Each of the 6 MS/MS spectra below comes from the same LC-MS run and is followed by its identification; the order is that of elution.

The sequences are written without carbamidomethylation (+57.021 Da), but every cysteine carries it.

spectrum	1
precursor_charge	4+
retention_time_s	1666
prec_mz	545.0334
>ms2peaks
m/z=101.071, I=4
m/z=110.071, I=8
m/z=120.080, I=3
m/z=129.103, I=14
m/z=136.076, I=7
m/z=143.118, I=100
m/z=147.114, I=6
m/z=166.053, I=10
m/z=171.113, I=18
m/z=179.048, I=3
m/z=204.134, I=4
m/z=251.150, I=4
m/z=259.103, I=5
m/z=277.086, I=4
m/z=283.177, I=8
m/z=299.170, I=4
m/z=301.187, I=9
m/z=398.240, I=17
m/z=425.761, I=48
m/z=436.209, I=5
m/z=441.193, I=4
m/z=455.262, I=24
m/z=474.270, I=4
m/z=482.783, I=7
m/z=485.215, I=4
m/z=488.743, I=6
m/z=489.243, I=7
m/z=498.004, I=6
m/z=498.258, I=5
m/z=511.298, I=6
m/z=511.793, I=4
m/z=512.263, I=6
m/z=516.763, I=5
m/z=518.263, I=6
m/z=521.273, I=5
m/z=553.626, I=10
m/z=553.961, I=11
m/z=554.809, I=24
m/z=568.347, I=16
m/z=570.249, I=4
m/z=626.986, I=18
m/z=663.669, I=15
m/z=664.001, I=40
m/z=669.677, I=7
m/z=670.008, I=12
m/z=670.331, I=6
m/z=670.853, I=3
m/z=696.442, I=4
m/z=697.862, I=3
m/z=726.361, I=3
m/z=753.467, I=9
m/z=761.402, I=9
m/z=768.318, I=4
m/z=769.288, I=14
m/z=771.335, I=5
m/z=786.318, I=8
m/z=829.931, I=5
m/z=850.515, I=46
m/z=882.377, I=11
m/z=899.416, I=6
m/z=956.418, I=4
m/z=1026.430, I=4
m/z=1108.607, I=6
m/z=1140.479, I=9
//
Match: GIQGYHGADGISGNPGKIGPPGK
Certainty: very high
Fragment assignments: Q immonium = 101.071, H immonium = 110.071, y1-H2O = 129.103, Y immonium = 136.076, a2 = 143.118, y1 = 147.114, b2 = 171.113, y2 = 204.134, SGN internal = 259.103, y3-H2O = 283.177, b3 = 299.170, y3 = 301.187, y4 = 398.240, y9²⁺ = 425.761, y5 = 455.262, y10-NH3²⁺ = 474.270, y10²⁺ = 482.783, y11²⁺ = 511.298, y18³⁺ = 553.626, y18³⁺ isotope = 553.961, y12²⁺ = 554.809, y6 = 568.347, y20³⁺ = 626.986, y21³⁺ = 669.677, y21³⁺ isotope = 670.008, y7 = 696.442, y8 = 753.467, y17²⁺ = 761.402, y18²⁺ = 829.931, y9 = 850.515, b9-NH3 = 882.377, b10 = 956.418, y12 = 1108.607

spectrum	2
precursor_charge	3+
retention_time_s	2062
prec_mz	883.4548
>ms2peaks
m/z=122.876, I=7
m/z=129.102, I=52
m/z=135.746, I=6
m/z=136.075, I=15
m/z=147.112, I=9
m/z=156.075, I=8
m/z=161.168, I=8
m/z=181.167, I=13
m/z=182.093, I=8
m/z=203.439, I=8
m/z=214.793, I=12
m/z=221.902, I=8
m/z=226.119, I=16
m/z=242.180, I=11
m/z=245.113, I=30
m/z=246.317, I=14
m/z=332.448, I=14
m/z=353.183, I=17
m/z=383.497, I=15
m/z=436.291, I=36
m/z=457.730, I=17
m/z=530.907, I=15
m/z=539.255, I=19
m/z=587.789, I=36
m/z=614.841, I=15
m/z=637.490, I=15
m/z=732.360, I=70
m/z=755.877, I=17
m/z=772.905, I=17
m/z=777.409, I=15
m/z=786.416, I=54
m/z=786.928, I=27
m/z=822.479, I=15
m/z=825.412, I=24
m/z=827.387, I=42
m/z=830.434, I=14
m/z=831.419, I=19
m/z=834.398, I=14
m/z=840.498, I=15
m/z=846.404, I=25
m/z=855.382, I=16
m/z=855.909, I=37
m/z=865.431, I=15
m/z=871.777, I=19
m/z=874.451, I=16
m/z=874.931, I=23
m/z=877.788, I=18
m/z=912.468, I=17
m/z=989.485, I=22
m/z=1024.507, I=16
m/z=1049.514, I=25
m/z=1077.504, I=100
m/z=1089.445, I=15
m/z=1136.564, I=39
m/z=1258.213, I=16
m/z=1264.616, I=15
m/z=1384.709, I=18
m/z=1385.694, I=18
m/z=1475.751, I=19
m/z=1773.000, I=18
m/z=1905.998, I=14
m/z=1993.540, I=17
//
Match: FQRPQEQYPPLKFGTVPNGSTEK
Certainty: high
Fragment assignments: y1-H2O = 129.102, Y immonium = 136.075, y1 = 147.112, PPLK internal = 436.291, b7²⁺ = 457.730, b8²⁺ = 539.255, b9²⁺ = 587.789, y7 = 732.360, y15-H2O²⁺ = 777.409, y15²⁺ = 786.416, b13²⁺ = 830.434, y8 = 831.419, precursor-NH3³⁺ = 877.788, y10 = 989.485, a8 = 1049.514, b8 = 1077.504, y11 = 1136.564, b11 = 1384.709

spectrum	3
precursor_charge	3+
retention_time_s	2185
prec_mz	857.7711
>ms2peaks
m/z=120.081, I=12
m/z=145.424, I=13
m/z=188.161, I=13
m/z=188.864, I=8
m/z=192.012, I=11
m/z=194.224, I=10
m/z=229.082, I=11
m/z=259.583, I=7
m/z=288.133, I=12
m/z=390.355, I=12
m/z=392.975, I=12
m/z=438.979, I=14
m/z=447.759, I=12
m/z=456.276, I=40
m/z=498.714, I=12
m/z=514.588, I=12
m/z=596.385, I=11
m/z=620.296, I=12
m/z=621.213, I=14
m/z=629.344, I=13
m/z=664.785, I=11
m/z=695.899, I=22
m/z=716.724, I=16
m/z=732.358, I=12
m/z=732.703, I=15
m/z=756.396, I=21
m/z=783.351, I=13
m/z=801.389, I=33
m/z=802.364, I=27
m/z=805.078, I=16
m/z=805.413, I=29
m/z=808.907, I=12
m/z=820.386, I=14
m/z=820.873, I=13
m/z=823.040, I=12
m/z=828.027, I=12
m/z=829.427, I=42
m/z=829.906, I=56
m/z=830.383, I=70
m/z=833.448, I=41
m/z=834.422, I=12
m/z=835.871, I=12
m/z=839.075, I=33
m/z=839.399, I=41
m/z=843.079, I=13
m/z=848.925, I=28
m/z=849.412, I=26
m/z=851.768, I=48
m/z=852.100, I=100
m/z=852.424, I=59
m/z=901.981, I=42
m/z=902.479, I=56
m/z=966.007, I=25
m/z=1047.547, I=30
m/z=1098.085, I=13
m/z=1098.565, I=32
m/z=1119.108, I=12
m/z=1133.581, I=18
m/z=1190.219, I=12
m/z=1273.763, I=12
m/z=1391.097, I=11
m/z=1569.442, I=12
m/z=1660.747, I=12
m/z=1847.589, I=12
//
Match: ASFATYQHSTSPGPLDQPLLRER
Certainty: high
Fragment assignments: F immonium = 120.081, b3-H2O = 288.133, y7-NH3²⁺ = 447.759, y7²⁺ = 456.276, y12²⁺ = 695.899, y21³⁺ = 805.078, y21³⁺ isotope = 805.413, y15²⁺ = 833.448, precursor-H2O³⁺ = 851.768, precursor-NH3³⁺ = 852.100, y16²⁺ = 901.981, y16²⁺ isotope = 902.479, y17²⁺ = 966.007, y18²⁺ = 1047.547, y19²⁺ = 1098.085, y20²⁺ = 1133.581, b16 = 1660.747

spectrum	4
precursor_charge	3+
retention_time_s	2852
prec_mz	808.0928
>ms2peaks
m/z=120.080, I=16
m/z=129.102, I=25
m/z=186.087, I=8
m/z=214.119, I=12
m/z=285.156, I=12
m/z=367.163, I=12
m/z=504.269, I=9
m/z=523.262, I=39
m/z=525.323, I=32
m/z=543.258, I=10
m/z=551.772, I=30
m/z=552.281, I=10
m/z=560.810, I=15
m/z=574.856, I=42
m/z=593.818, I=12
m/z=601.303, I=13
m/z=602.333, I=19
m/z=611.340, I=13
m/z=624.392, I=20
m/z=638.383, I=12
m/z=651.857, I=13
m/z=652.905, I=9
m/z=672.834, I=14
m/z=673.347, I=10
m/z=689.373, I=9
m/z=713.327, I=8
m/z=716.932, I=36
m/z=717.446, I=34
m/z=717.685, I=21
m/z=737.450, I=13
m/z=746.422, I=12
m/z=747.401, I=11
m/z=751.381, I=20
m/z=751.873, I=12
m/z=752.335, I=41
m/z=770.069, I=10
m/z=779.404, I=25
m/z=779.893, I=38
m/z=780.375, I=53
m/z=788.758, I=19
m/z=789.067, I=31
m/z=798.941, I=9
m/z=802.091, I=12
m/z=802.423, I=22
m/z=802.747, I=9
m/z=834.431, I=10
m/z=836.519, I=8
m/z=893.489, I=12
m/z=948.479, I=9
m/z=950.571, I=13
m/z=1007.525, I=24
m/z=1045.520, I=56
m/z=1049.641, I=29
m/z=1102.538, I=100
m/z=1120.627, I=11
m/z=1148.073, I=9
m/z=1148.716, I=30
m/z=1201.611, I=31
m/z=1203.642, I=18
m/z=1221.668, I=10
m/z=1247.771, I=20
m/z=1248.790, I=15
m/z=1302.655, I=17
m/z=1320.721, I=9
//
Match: KNLTFAAFNLTVGPNSEVDGSLK
Certainty: high
Fragment assignments: F immonium = 120.080, y1-H2O = 129.102, b9²⁺ = 504.269, y10²⁺ = 523.262, y11-NH3²⁺ = 543.258, y11²⁺ = 551.772, b10²⁺ = 560.810, y12²⁺ = 601.303, b11-H2O²⁺ = 602.333, b11²⁺ = 611.340, b12-H2O²⁺ = 651.857, b13²⁺ = 689.373, b7 = 746.422, y7 = 747.401, precursor-H2O³⁺ = 802.091, precursor-NH3³⁺ = 802.423, y8 = 834.431, b8 = 893.489, y9 = 948.479, b9 = 1007.525, y10 = 1045.520, y11 = 1102.538, b10 = 1120.627, y12 = 1201.611, b11-H2O = 1203.642, b11 = 1221.668, y13 = 1302.655, b12 = 1320.721

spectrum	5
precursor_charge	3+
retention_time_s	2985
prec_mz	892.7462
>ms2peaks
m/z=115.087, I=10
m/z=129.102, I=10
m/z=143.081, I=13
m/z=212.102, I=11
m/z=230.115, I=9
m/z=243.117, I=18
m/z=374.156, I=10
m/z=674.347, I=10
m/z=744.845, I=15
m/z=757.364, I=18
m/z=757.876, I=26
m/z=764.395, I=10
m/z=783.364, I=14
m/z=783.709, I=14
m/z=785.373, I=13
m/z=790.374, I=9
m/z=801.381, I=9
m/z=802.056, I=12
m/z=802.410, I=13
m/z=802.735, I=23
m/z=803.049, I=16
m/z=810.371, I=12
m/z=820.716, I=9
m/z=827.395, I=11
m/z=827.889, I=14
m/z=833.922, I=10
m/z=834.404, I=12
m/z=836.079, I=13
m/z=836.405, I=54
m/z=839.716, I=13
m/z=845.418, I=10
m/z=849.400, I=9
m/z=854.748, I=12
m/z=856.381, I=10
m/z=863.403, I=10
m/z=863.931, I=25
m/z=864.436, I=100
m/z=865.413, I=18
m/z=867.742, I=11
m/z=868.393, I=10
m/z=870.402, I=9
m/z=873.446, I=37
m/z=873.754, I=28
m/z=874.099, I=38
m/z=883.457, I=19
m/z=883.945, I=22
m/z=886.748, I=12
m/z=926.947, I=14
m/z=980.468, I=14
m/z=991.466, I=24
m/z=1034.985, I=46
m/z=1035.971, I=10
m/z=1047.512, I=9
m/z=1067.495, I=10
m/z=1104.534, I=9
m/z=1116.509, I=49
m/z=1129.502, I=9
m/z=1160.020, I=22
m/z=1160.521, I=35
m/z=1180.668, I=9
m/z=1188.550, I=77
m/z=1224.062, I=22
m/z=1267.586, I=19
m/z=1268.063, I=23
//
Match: AASAGSYSEWSMTPRFTPWWETK
Certainty: high
Fragment assignments: a2 = 115.087, y1-H2O = 129.102, b2 = 143.081, b3-H2O = 212.102, b3 = 230.115, y10²⁺ = 674.347, y13²⁺ = 833.922, b16-H2O²⁺ = 856.381, precursor-H2O³⁺ = 886.748, y14²⁺ = 926.947, y15²⁺ = 991.466, y16²⁺ = 1034.985, y17²⁺ = 1116.509, y18²⁺ = 1160.020, y18²⁺ isotope = 1160.521, y19²⁺ = 1188.550, y20²⁺ = 1224.062, y21²⁺ = 1267.586

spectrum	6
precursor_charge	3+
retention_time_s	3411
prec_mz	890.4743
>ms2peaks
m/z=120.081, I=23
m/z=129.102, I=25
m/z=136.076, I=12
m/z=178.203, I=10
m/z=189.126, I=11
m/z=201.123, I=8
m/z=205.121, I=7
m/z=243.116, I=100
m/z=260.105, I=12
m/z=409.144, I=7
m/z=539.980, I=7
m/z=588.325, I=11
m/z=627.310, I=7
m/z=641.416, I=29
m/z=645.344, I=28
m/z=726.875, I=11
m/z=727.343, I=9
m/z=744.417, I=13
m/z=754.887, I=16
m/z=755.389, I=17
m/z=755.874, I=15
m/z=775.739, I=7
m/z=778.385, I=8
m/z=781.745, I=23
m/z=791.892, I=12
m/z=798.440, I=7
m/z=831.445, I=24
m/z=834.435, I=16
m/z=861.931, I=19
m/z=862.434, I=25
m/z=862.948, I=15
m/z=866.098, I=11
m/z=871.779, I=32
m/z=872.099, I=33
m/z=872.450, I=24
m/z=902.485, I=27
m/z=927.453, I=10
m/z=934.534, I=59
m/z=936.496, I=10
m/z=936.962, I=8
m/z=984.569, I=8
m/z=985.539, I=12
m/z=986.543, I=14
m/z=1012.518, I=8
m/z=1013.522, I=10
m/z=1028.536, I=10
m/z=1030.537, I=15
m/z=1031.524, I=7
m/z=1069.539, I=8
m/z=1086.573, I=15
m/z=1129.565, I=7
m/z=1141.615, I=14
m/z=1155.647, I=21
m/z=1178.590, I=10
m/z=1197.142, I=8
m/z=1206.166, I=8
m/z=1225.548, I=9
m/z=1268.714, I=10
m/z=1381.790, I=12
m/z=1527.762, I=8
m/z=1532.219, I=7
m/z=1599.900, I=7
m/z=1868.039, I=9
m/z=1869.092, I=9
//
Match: MQQNNSVPEFILLGLTQDPLRQK
Certainty: high
Fragment assignments: F immonium = 120.081, y1-H2O = 129.102, b2 = 260.105, y5 = 641.416, y16²⁺ = 934.534, y8 = 985.539, y8 isotope = 986.543, y20²⁺ = 1141.615, y10 = 1155.647, y21-NH3²⁺ = 1197.142, y11 = 1268.714, y12 = 1381.790, y16 = 1868.039

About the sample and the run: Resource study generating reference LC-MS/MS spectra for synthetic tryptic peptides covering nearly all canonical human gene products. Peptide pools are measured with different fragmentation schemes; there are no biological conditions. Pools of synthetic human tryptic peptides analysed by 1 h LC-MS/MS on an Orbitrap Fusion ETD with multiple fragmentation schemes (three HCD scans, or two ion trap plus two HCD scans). Sample conditions: run type: standard. For these spectra the fragmentation method was HCD. Origin: chemical peptide synthesis.